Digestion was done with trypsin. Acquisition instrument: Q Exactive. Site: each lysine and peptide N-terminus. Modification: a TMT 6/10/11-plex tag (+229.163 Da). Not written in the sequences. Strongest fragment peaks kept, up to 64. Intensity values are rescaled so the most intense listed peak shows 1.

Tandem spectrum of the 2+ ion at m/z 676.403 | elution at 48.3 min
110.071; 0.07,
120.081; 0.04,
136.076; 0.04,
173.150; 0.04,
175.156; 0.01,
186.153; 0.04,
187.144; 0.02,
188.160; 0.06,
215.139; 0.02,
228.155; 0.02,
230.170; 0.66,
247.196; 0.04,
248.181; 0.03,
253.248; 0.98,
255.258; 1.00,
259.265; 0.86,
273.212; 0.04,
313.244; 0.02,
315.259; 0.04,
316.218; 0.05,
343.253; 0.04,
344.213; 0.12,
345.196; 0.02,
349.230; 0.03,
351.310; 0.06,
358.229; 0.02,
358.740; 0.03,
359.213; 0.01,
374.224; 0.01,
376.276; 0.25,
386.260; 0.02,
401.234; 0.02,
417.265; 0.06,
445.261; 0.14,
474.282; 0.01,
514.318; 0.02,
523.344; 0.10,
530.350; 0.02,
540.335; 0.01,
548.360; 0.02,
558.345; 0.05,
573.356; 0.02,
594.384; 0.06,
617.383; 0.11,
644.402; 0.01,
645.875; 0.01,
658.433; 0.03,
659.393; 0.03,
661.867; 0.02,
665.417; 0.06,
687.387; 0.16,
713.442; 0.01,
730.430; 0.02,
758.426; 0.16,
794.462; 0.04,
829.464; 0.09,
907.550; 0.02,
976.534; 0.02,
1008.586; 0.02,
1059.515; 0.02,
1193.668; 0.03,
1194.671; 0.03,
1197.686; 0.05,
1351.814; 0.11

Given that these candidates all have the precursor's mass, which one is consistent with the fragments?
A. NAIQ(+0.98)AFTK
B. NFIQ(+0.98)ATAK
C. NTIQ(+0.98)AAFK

C

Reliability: confident, 99%
Peak identities: {"imm(F)": 120.081, "cleaved tag": 230.170, "a(1)": 316.218, "b(1)": 344.213, "y(1)": 376.276, "a(2)": 417.265, "b(2)": 445.261, "y(2)": 523.344, "a(3)": 530.350, "b(3)-H2O": 540.335, "b(3)": 558.345, "y(3)": 594.384, "a(4)": 659.393, "y(4)": 665.417, "b(4)": 687.387, "a(5)": 730.430, "b(5)": 758.426, "y(5)": 794.462, "b(6)": 829.464, "y(6)": 907.550, "b(7)": 976.534, "y(7)": 1008.586}